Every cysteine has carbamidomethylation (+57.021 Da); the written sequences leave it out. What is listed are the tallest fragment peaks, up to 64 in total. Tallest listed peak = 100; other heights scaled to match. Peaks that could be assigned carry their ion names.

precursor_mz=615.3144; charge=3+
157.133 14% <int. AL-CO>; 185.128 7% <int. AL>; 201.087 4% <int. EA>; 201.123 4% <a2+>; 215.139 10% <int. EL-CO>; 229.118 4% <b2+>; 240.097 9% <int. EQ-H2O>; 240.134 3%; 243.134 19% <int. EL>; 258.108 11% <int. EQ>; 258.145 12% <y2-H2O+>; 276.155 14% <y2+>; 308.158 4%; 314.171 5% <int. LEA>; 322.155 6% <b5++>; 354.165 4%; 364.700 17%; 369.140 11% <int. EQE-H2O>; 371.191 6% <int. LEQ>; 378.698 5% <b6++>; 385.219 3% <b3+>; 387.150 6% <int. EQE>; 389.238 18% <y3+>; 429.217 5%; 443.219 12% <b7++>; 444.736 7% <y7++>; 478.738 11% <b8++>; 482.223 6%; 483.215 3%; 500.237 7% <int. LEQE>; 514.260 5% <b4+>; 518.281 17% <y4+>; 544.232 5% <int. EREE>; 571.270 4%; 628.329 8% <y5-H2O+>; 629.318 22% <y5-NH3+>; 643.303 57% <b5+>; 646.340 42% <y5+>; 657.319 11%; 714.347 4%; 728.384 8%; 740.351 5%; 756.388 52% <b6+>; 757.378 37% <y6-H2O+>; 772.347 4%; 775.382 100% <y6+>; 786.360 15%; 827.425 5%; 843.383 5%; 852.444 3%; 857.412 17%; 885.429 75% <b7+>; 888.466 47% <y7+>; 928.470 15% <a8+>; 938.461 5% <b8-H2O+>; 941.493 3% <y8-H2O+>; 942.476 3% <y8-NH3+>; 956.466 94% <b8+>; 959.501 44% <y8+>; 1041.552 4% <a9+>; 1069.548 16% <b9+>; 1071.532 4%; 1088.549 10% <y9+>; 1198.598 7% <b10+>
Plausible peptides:
#1 VEREELEALEQELEK, high
Modifications: none
Elemental formula: C78H130N20O31
Mass error: +0.2 ppm
Bonds covered: 12 of 14
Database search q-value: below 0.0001
Taxon: Aquifex aeolicus

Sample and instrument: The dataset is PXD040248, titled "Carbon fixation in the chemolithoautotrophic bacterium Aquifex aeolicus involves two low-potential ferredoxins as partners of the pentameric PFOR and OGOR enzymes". Organism: Aquifex aeolicus. Recorded for this sample: strain: VF5; material: cells; medium: SME mineral medium with H2/CO2 and thiosulfate; time: late exponential phase; extract: soluble fraction. Cleaved with trypsin. Tandem mass spectra were obtained on Q Exactive by means of HCD fragmentation.